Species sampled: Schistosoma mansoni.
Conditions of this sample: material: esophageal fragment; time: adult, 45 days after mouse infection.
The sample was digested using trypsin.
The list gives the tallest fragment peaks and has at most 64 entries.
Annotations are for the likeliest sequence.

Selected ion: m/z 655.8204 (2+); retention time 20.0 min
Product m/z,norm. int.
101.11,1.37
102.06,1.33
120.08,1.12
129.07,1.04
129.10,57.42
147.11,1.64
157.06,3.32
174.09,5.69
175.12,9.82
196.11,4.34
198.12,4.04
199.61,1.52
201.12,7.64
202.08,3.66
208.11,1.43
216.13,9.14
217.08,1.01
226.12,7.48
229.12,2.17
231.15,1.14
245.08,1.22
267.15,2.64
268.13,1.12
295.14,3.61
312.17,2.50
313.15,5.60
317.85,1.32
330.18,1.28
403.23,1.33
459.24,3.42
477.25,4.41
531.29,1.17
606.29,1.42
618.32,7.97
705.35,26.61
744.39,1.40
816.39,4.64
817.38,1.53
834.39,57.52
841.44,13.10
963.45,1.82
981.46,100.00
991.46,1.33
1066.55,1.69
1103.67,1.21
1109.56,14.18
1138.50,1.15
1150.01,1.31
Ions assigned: y1 175.12; y3 403.23; y4 531.29; y5 618.32; y6 705.35; y7 834.39; y8 981.46; y9 1109.56; b2 202.08; b3 330.18; b4 477.25; b5 606.29; y7-H2O 816.39; y8-H2O 963.45; b3-H2O 312.17; b3-NH3 313.15; b4-H2O 459.24; a2 174.09; internal-SK-H2O 198.12; internal-VE-CO 201.12; internal-SK 216.13; internal-ES 217.08; internal-VE 229.12; imm K 101.11; imm E 102.06; imm F 120.08
Matches:
1. NSKFESSQVER | 0.99
Molecular formula: C54H87N17O21
Theoretical neutral mass: 1309.6262 Da
Protein: Mitochondrial-processing peptidase subunit beta (A0A3Q0KC72)
Protein's organism: Schistosoma mansoni